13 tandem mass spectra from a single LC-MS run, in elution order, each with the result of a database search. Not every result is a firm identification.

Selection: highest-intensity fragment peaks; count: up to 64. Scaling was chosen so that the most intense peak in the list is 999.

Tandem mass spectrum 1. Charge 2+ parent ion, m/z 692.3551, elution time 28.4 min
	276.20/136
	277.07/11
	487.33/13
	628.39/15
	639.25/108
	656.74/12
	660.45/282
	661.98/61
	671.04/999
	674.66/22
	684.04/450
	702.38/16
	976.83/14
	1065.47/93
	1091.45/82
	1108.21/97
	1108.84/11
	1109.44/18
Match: unknown

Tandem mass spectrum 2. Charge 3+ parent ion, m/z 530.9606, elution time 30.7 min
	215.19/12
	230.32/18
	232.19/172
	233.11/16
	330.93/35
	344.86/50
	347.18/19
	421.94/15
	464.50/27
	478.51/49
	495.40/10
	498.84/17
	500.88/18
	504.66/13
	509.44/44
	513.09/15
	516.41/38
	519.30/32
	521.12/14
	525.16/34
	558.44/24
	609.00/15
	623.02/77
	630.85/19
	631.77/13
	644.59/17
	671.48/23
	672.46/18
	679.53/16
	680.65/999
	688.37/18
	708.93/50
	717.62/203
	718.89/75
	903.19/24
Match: [TMT6plex]-TK[TMT6plex]PGIC[Carbamidomethyl]EN[Deamidated]GR
Certainty: very high, 99%
Elemental formula: C61[13C]8H117N17[15N]2O21S; Mass error: -0.1 ppm; Explained intensity: 68%; Bond coverage: 7 of 9
Fragment annotation:
y2: 232.19
b1: 330.93
b2^2+: 344.86
b5^2+: 478.51
prec-H2O^3+: 525.16
b6^2+: 558.44
b7^2+: 623.02
b8^2+: 680.65
b9^2+: 708.93
y8: 903.19

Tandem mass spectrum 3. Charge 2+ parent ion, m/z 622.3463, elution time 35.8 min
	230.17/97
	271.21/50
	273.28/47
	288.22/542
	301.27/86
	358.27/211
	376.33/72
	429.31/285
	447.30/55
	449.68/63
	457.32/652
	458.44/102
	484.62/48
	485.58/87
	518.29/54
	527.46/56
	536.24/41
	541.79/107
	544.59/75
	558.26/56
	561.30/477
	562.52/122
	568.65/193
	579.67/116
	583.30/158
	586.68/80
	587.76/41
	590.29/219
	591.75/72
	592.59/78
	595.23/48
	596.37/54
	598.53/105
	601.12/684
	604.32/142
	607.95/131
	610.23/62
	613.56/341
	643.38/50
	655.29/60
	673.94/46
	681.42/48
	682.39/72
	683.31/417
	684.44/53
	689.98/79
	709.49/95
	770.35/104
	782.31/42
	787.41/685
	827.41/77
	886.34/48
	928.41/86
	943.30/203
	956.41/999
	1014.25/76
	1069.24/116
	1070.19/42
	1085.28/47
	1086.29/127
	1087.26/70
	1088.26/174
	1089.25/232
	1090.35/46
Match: [TMT6plex]-AGVPESGEIR
Certainty: very high, 99%
Elemental formula: C50[13C]4H91N14[15N]O18; Mass error: +0.8 ppm; Explained intensity: 52%; Bond coverage: 7 of 9; Cleavage: one end was not made by the enzyme
Fragment annotation:
y2-NH3: 271.21
a1: 273.28
y2: 288.22
b1: 301.27
b2: 358.27
a3: 429.31
b3: 457.32
b3 iso1: 458.44
b4-H2O: 536.24
y5: 561.30
prec-H2O^2+: 613.56
b5: 683.31
b5 iso1: 684.44
b6: 770.35
y7: 787.41
b7: 827.41
y8: 886.34
b8: 956.41

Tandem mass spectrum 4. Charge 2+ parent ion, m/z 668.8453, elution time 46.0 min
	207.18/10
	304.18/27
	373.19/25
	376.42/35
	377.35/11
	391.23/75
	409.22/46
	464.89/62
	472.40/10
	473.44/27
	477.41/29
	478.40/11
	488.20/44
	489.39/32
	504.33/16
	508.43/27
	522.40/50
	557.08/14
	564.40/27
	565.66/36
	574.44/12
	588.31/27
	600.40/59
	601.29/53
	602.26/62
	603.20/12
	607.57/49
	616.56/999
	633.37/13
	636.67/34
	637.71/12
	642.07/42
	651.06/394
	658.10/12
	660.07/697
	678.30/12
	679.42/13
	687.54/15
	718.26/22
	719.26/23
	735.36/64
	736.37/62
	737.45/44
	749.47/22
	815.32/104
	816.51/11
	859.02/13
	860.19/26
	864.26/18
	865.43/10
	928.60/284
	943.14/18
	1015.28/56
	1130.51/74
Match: [TMT6plex]-ELQSQISDTS
Certainty: very high, 99%
Elemental formula: C52[13C]4H94N13[15N]O23; Mass error: +3.0 ppm; Explained intensity: 37%; Bond coverage: 4 of 9; Cleavage: one end was not made by the enzyme
Fragment annotation:
y2: 207.18
y3-H2O: 304.18
y4-H2O: 391.23
y4: 409.22
y5: 522.40
b3: 600.40
prec-H2O^2+: 660.07
y7-H2O: 719.26
b5: 815.32
b5 iso1: 816.51
b6: 928.60
b8: 1130.51

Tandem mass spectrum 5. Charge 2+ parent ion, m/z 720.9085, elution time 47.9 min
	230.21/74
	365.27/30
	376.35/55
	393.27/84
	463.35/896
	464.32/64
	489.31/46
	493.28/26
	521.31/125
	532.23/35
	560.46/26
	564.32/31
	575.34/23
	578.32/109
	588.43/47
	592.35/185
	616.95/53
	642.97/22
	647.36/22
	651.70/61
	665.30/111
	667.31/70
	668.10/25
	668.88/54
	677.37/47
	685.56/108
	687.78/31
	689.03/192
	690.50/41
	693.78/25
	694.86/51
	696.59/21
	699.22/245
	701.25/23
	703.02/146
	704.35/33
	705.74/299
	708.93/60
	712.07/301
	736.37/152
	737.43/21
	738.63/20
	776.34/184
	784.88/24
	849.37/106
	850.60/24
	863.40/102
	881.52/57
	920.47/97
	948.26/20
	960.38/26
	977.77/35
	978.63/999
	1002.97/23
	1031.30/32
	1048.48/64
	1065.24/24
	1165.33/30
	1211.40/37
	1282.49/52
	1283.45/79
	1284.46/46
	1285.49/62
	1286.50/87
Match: [TMT6plex]-YQAIASN[Deamidated]SK[TMT6plex]
Certainty: very high, 99%
Elemental formula: C58[13C]8H107N13[15N]2O20; Mass error: -0.1 ppm; Explained intensity: 60%; Bond coverage: 8 of 8
Fragment annotation:
a1: 365.27
y1: 376.35
b1: 393.27
y2: 463.35
y2 iso1: 464.32
a2: 493.28
b2: 521.31
a3: 564.32
b3-NH3: 575.34
y3: 578.32
b3: 592.35
y4-H2O: 647.36
y4: 665.30
a4: 677.37
prec-H2O^2+: 712.07
y5: 736.37
y5 iso1: 737.43
b5: 776.34
y6: 849.37
b6: 863.40
y7: 920.47
b7-H2O: 960.38
b7: 978.63

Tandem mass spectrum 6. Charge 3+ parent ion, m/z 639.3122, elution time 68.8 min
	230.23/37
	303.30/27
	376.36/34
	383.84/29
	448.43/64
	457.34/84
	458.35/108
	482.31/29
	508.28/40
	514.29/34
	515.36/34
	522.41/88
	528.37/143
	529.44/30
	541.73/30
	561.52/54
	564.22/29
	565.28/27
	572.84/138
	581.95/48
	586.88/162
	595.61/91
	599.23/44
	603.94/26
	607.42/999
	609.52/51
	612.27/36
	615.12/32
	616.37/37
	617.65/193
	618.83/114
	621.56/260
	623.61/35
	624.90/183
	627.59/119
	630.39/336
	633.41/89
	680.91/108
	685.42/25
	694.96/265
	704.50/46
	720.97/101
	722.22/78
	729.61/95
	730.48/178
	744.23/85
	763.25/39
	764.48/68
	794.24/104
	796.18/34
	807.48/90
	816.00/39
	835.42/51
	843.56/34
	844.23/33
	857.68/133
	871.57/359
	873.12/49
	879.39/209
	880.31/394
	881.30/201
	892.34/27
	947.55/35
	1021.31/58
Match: [TMT6plex]-VEYTLGEESEAPGQR and a sodium ion in place of a proton (+21.982 Da), position not fixed by the fragments
Certainty: high, 90%
Fragment annotation:
y2: 303.30
y8^2+: 448.43
y4: 457.34
b2: 458.35
y5: 528.37
y5 iso1: 529.44
b8^2+: 586.88
b3 or b9-H2O^2+: 621.56
b9^2+: 630.39
prec-H2O^3+: 633.41
b10^2+: 694.96
b4-H2O: 704.50
y13-H2O^2+: 720.97
y7: 744.23
y14^2+: 794.24
b13^2+ or a5: 807.48
b5: 835.42
b14^2+: 871.57

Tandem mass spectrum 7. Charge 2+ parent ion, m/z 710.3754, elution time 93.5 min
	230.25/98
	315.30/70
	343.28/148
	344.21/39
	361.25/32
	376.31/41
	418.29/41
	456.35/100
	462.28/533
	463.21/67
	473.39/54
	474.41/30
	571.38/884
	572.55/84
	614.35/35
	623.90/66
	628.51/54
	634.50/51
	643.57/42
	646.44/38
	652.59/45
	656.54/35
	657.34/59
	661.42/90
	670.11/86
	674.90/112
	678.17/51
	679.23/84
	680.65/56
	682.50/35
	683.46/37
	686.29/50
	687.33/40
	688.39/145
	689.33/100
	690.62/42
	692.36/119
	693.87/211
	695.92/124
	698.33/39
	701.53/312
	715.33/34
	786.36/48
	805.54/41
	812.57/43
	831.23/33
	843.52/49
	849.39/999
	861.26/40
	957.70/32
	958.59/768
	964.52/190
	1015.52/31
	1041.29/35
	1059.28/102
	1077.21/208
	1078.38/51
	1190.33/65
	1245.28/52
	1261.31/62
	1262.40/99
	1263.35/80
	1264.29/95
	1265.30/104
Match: [TMT6plex]-LLN[Deamidated]GSAGDTWR
Certainty: very high, 99%
Elemental formula: C59[13C]4H99N16[15N]O20; Mass error: +0.4 ppm; Explained intensity: 60%; Bond coverage: 9 of 10
Fragment annotation:
a1: 315.30
b1: 343.28
y2: 361.25
b2: 456.35
y3: 462.28
y3 iso1: 463.21
b3: 571.38
b3 iso1: 572.55
b4: 628.51
y6-NH3: 688.39
b5-NH3: 698.33
prec-H2O^2+: 701.53
b5: 715.33
b6: 786.36
b7: 843.52
y8: 849.39
b8: 958.59
y9: 964.52

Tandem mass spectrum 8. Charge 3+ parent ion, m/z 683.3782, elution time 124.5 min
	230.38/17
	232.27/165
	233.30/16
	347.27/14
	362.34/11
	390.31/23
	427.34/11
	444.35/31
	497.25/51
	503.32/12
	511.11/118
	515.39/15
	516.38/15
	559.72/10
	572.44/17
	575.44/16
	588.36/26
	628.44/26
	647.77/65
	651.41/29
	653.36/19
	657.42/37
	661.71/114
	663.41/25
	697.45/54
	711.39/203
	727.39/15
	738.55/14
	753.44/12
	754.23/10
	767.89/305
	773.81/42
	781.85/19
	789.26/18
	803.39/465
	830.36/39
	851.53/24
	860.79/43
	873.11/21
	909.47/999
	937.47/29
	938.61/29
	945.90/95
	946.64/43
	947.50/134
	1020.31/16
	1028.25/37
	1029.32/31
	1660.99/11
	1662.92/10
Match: [TMT6plex]-C[Carbamidomethyl]IC[Carbamidomethyl]K[TMT6plex]PGFVLAPN[Deamidated]GR
Certainty: very high, 99%
Elemental formula: C85[13C]8H152N22[15N]2O23S2; Mass error: +0.7 ppm; Explained intensity: 74%; Bond coverage: 11 of 13
Fragment annotation:
y2: 232.27
b1: 390.31
y4: 444.35
y5-H2O: 497.25
b4^2+: 511.11
y6: 628.44
b7^2+: 661.71
b3: 663.41
b8^2+: 711.39
b9^2+: 767.89
y12^2+: 773.81
b10^2+: 803.39
y13^2+: 830.36
b11^2+: 851.53
b12^2+: 909.47
b13^2+: 937.47

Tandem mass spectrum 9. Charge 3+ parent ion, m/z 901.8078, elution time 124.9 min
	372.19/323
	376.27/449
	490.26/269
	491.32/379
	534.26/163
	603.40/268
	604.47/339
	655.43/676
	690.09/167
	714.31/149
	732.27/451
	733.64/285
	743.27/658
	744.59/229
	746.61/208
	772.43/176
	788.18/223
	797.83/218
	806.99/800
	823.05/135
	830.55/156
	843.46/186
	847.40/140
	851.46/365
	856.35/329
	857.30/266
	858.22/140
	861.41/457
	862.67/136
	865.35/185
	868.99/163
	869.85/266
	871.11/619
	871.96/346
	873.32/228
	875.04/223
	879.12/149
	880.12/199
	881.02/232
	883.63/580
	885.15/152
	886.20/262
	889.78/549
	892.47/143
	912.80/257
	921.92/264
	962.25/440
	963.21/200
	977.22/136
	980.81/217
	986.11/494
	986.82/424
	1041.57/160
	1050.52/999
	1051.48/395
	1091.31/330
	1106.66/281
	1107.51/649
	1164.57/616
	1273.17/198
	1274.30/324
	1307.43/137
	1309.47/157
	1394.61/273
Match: [TMT6plex]-IREDLPNLESSEETEQIN[Deamidated]K[TMT6plex]
Certainty: high, 90%
Other candidates: [TMT6plex]-IREDLPNLESSEETEQ[Deamidated]INK[TMT6plex] [very low, 5%]
Positional isomers that this scan does not fully resolve.
Elemental formula: C109[13C]8H193N27[15N]2O43; Mass error: -0.0 ppm; Explained intensity: 56%; Bond coverage: 12 of 18
Fragment annotation (top candidate):
b4^2+: 372.19
y1: 376.27
y2: 491.32
b7^2+: 534.26
y3: 604.47
b9^2+: 655.43
y4-H2O: 714.31
y4: 732.27
b4: 743.27
b12-H2O^2+: 797.83
b12^2+: 806.99
b5: 856.35
y5: 861.41
b13^2+: 871.11
b14-H2O^2+: 912.80
b14^2+: 921.92
y6: 962.25
y6 iso1: 963.21
y15^2+: 980.81
b15^2+: 986.11
b16-H2O^2+: 1041.57
b16^2+: 1050.52
y7: 1091.31
b17^2+: 1107.51
b18^2+: 1164.57
y9: 1307.43
b9: 1309.47
y10: 1394.61

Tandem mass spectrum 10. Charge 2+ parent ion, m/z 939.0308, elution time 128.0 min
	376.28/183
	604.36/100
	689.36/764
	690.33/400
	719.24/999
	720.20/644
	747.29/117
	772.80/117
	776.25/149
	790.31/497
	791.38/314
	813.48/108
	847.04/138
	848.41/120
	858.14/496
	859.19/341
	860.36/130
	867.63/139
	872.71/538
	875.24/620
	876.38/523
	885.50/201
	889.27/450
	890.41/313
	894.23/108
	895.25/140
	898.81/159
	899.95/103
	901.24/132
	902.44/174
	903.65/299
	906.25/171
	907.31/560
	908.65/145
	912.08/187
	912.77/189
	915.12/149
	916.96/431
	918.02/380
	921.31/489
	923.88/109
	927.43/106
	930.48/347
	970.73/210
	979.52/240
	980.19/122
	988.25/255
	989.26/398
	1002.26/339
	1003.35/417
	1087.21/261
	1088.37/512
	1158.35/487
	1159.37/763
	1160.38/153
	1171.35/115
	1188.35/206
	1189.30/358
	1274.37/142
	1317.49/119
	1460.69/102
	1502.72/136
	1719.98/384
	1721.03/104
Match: [TMT6plex]-STWDGVIVTPSEK[TMT6plex]
Certainty: high, 90%
Elemental formula: C79[13C]8H139N17[15N]2O26; Mass error: +6.5 ppm; Explained intensity: 34%; Bond coverage: 8 of 12; Cleavage: one end was not made by the enzyme
Fragment annotation:
y1: 376.28
b3: 604.36
y4: 689.36
y4 iso1: 690.33
b4: 719.24
b5: 776.25
y5: 790.31
y5 iso1: 791.38
b6: 875.24
y6: 889.27
y6 iso1: 890.41
b7: 988.25
y7: 1002.26
b8: 1087.21
y9: 1158.35
b9: 1188.35

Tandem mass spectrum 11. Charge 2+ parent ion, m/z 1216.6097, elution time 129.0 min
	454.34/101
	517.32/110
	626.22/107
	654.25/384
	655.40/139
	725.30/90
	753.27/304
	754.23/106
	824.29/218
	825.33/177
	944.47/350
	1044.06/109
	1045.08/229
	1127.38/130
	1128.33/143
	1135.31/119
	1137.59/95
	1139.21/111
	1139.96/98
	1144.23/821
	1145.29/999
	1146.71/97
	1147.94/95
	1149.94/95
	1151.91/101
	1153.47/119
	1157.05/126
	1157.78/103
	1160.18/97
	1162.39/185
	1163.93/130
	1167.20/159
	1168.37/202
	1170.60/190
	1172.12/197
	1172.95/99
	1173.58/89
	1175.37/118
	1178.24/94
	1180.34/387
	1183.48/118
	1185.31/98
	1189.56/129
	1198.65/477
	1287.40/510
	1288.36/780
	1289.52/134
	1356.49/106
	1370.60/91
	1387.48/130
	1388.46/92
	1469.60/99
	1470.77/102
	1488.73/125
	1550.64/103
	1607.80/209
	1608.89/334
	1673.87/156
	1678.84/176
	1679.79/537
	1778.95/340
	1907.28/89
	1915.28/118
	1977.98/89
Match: [TMT6plex]-HSAEVAGYQDSIGQLENDLR at M+1
Certainty: very high, 99%
Elemental formula: C100[13C]4H164N29[15N]O37; Explained intensity: 35%; Bond coverage: 9 of 19
Fragment annotation:
b2: 454.34
y4: 517.32
a4: 626.22
b4: 654.25
b4 iso1: 655.40
a5: 725.30
b5: 753.27
b5 iso1: 754.23
b6: 824.29
y8: 944.47
y10-NH3: 1127.38
y10: 1144.23
b10: 1287.40
b11-H2O: 1356.49
y12-NH3: 1370.60
y12: 1387.48
y12 iso1: 1388.46
b12-H2O: 1469.60
y13: 1550.64
y14: 1607.80
y15: 1678.84
y18: 1977.98

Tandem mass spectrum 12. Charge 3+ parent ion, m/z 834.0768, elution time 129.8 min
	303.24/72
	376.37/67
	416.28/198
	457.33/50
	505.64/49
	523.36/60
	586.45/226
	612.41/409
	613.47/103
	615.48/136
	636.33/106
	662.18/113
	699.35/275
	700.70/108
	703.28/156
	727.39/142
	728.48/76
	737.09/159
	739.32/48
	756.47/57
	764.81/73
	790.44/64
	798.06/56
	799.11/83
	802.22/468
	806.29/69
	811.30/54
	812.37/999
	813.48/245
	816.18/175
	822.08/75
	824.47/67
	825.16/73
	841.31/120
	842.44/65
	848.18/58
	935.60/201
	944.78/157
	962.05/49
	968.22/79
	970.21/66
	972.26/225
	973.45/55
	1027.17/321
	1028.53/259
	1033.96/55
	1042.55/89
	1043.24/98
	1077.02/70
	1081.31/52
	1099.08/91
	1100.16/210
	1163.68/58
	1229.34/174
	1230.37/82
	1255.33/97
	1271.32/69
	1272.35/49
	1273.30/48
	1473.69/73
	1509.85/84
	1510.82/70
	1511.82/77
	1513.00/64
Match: [TMT6plex]-NIELIC[Carbamidomethyl]QENEGEN[Deamidated]DPVLQR
Certainty: low, 60%
Other candidates: [TMT6plex]-NIELIC[Carbamidomethyl]QEN[Deamidated]EGENDPVLQR [very low, 35%]
Positional isomers that this scan does not fully resolve.
Fragment annotation (top candidate):
y2: 303.24
y3: 416.28
b2: 457.33
b3: 586.45
y5: 612.41
y5 iso1: 613.47
b8^2+: 615.48
y11^2+: 636.33
b4: 699.35
y12^2+: 700.70
y6: 727.39
y6 iso1: 728.48
b10^2+: 737.09
y13^2+: 764.81
b5: 812.37
b5 iso1: 813.48
y7-H2O: 824.47
b14^2+: 944.78
b6: 972.26
b6 iso1: 973.45
y9: 1028.53
b16-H2O^2+: 1033.96
b16^2+: 1043.24
b18^2+: 1163.68

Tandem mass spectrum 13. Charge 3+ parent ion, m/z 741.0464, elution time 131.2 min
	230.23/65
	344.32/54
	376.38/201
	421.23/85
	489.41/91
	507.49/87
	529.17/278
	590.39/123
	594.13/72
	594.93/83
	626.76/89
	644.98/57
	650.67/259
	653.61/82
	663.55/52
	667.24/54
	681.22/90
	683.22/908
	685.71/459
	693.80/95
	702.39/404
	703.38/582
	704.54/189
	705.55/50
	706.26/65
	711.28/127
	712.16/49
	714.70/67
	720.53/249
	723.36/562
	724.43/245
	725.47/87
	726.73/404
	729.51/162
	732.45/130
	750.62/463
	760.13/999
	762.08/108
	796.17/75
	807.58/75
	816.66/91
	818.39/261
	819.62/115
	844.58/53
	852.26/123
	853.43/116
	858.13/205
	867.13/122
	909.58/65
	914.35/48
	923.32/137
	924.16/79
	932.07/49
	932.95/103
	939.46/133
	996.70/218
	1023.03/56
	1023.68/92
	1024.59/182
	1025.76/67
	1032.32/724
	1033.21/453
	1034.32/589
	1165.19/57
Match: [TMT6plex]-NYTDEAIETDDLTIK[TMT6plex] plus a sodium ion in place of a proton (+21.982 Da), site not determined
Certainty: high, 90%
Fragment annotation:
b1: 344.32
y1: 376.38
y2: 489.41
y3: 590.39
b8^2+: 594.13
b9^2+: 644.98
y10^2+: 685.71
b10^2+: 702.39
y4: 703.38
y4 iso1: 704.54
b4-NH3: 706.26
b4: 723.36
b4 iso1: 724.43
b11-H2O^2+: 750.62
b11^2+: 760.13
b12^2+: 816.66
y5: 818.39
b5: 852.26
y13^2+ or b13-H2O^2+: 858.13
b13^2+: 867.13
b14-H2O^2+: 914.35
b6 or b14^2+: 923.32
y14^2+: 939.46
y7: 1034.32

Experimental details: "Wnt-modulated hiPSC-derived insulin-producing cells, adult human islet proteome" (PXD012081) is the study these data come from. Sample from Homo sapiens. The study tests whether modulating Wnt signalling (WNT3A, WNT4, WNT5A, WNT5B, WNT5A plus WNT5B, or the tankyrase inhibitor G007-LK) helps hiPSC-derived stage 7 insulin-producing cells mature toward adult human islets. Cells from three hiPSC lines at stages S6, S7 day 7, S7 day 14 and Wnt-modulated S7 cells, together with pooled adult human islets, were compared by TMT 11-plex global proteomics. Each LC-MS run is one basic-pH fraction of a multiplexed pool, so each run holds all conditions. Digestion protease: trypsin. MS2 spectra: CID, acquired on Orbitrap Fusion. Fragments were measured at unit resolution, so match them within 0.5 m/z.